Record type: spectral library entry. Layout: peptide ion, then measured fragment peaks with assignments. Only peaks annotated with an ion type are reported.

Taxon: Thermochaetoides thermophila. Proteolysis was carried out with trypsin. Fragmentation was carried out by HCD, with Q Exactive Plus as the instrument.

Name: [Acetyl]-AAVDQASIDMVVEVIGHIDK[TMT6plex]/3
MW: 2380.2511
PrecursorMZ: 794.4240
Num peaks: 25
171.113 14 internal-AV
185.092 53 b2
230.169 26 cleaved tag
244.092 26 internal-DQ
256.165 32 a3
284.159 49 b3
286.138 22 internal-AVD
316.150 14 internal-SID
346.141 14 internal-DMV
376.275 65 y1
399.187 15 b4
491.301 27 y2
598.284 11 b6
604.386 35 y3
734.923 12 y11++
741.443 34 y4
792.433 16 y12++
798.466 100 y5
848.976 13 y13++
892.493 19 y14++
911.549 62 y6
1010.615 27 y7
1139.656 35 y8
1238.726 41 y9
1337.799 11 y10
Probability: 0.99

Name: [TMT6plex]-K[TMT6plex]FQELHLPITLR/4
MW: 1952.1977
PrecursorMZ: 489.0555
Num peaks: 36
110.071 48 Imm-H
120.080 1 Imm-F
158.092 1 y1-NH3
175.119 8 y1
183.149 9 internal-LP-CO
187.144 2 internal-IT-CO
211.144 4 internal-LP
215.139 3 internal-IT
223.155 3 internal-LH-CO
230.170 2 cleaved tag
251.150 3 internal-LH
271.176 1 y2-NH3
288.203 2 y2
294.180 2 internal-PIT-H2O
300.197 18 y5++
312.192 4 internal-PIT
367.751 2 b2++
372.223 3 y3-NH3
389.250 16 y3
414.584 9 b6+++
425.273 1 y7++
431.780 8 b3++
496.302 72 b4++
502.333 14 y4
552.844 96 b5++
581.375 2 y5-H2O
582.360 5 y5-NH3
587.428 1 b1
599.386 100 y5
621.372 36 b6++
677.915 3 b7++
712.471 9 y6
849.531 1 y7
991.596 5 b4
1076.686 1 a5
1104.681 7 b5
Probability: 0.99